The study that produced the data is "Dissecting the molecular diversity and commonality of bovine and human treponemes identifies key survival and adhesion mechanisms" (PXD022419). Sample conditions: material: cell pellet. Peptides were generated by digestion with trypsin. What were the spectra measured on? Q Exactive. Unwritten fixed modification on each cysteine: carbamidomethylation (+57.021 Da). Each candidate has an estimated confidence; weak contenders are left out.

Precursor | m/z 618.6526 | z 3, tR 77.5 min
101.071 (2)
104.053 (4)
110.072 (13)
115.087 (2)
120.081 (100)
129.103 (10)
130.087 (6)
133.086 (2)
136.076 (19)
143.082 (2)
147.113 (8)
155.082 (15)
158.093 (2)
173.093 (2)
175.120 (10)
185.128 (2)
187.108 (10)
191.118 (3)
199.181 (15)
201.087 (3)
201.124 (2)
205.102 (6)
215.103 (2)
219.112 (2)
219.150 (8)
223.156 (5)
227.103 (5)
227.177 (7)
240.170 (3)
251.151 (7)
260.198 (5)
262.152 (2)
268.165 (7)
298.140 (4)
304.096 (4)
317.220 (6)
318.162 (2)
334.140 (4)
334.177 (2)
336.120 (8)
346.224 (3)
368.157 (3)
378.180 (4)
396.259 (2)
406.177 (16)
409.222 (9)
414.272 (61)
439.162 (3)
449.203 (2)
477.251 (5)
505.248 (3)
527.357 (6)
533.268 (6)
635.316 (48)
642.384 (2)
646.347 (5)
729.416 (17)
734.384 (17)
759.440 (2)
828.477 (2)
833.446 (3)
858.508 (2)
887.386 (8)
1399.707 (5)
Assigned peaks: 147.113 y1; 260.198 y2; 317.220 y3; 414.272 y4; 527.357 y5; 642.384 y6; 729.416 y7; 828.477 y8; 227.177 b2; 129.103 y1-H2O; 130.087 y1-NH3; 396.259 y4-H2O; 199.181 a2; 155.082 int. PG; 187.108 int. VS; 191.118 int. FA-CO; 215.103 int. DV; 219.112 int. FA; 268.165 int. IPG; 304.096 int. MDG; 334.140 int. FAD; 336.120 int. DGY; 104.053 imm M; 120.081 imm F; 136.076 imm Y
ID: LLMDGYFADVSDIPGLK
Match probability: 99%
Chemical formula: C85H132N18O26S; Mass error: +4.2 ppm; Explained intensity: 59%; Bonds covered: 9 of 16; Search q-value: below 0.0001